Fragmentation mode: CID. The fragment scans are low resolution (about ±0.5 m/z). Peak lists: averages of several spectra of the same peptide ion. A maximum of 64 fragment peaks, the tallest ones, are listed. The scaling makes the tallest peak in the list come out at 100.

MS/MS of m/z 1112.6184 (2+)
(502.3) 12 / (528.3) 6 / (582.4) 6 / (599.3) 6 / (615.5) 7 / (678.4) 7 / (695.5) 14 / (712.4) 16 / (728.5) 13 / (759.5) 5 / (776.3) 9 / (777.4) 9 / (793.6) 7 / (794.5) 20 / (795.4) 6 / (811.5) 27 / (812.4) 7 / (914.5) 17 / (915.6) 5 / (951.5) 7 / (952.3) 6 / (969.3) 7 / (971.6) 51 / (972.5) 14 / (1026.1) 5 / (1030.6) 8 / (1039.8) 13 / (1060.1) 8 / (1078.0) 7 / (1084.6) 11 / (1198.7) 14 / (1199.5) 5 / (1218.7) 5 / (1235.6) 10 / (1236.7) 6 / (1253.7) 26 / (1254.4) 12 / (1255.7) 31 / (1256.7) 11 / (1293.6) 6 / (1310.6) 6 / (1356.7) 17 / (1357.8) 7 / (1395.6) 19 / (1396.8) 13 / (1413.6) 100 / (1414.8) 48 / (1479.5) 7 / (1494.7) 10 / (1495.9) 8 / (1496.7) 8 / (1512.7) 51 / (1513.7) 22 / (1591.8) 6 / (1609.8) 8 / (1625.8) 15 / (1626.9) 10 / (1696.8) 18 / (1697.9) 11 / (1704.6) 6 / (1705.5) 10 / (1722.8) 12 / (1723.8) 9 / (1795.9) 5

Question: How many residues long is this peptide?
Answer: 22 amino acid residues.

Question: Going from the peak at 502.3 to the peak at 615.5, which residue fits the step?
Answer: The distance between the peaks is 113.2, which fits the residue mass of leucine or isoleucine (L/I), 113.1.

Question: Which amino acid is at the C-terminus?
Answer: Lysine, i.e. K.

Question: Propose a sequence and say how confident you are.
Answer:
  TNVNVAIVGTGNIGGELLNQIK: 99%

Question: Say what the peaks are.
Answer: 502.3: y4 | 528.3: b5 | 582.4: b6-NH3 | 599.3: b6 | 615.5: y5 | 695.5: b7-NH3 | 712.4: b7 | 728.5: y6 | 793.6: b8-H2O | 794.5: b8-NH3 | 795.4: b8-NH3 13C | 811.5: b8 | 812.4: b8 13C | 914.5: y8 | 915.6: y8 13C | 951.5: b10-H2O | 971.6: y9 | 972.5: y9 13C | 1084.6: y10 | 1198.7: y11 | 1199.5: y11 13C | 1235.6: b13-H2O | 1253.7: b13 | 1255.7: y12 | 1256.7: y12 13C | 1293.6: b14-NH3 | 1310.6: b14 | 1356.7: y13 | 1357.8: y13 13C | 1413.6: y14 | 1496.7: b16 | 1512.7: y15 | 1513.7: y15 13C | 1591.8: b17-H2O | 1609.8: b17 | 1625.8: y16 | 1626.9: y16 13C | 1722.8: b18 | 1723.8: b18 13C | 1795.9: y18

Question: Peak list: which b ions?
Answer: b5, b6, b7, b8, b13, b14, b16, b17 and b18.

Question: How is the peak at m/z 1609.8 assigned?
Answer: The peak at m/z 1609.8 belongs to b17, i.e. the first 17 residues (TNVNVAIVGTGNIGGEL), charge 1+.

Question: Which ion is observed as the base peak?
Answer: The ion at m/z 1413.6 is y14, corresponding to the last 14 residues (GTGNIGGELLNQIK), charge 1+.

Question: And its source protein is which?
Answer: Homoserine dehydrogenase (hom6, O94671), residues 6 to 27.